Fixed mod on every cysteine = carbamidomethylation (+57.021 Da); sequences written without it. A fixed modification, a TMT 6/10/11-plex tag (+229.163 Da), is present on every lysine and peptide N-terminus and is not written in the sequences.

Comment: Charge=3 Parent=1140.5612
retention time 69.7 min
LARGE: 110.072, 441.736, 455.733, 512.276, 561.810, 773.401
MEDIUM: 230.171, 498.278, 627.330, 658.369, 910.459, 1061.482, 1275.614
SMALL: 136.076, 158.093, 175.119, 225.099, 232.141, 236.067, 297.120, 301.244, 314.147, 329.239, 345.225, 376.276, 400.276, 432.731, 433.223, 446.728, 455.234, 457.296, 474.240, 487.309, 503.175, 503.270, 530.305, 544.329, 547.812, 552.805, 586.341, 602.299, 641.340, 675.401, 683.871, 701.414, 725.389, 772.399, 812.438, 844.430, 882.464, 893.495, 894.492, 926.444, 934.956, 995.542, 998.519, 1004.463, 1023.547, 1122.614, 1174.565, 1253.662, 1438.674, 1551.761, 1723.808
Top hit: VASGNDHLVMLTNDGDLYTLGCGEQGQLGR
P(correct): 0.99
Other candidates: none in contention
Formula: C140[13C]4H232N41[15N]O50S2
Theoretical neutral mass: 3418.6448 Da
Matched intensity: 81%
Backbone bonds with an ion: 23 of 29
Precursor neutral mass: 3418.662 Da
Residues whose order the peaks leave open: T12-D14, G15-D16, G23-Q25, G26-Q27
Peak annotations:
m/z 110.07: imm. H
m/z 136.08: imm. Y
m/z 158.09: y1-NH3
m/z 175.12: y1
m/z 230.17: whole tag
m/z 232.14: y2
m/z 301.24: a1
m/z 314.15: QGQ internal
m/z 329.24: b1
m/z 345.23: y3
m/z 400.28: b2
m/z 446.73: b7-H2O²⁺
m/z 455.73: b7²⁺
m/z 487.31: b3
m/z 503.27: b8-H2O²⁺
m/z 512.28: b8²⁺
m/z 530.31: y5
m/z 544.33: b4
m/z 552.81: b9-H2O²⁺
m/z 561.81: b9²⁺
m/z 627.33: b10²⁺
m/z 658.37: b5
m/z 683.87: b11²⁺
m/z 725.39: b12-H2O²⁺
m/z 773.40: b6
m/z 844.43: y8
m/z 882.46: a7
m/z 910.46: b7
m/z 926.44: b16-NH3²⁺
m/z 934.96: b16²⁺
m/z 995.54: a8
m/z 1004.46: y9
m/z 1023.55: b8
m/z 1061.48: y10
m/z 1122.61: b9
m/z 1174.57: y11
m/z 1253.66: b10
m/z 1275.61: y12
m/z 1438.67: y13
m/z 1551.76: y14
m/z 1723.81: y16

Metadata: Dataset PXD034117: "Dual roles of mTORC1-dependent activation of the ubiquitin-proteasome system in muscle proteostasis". The biological material was derived from Mus musculus. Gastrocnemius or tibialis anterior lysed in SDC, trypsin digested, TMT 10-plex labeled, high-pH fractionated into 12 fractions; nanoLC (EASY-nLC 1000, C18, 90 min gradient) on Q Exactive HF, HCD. The sample: material: skeletal muscle. Digest: trypsin. Source instrument: Q Exactive HF.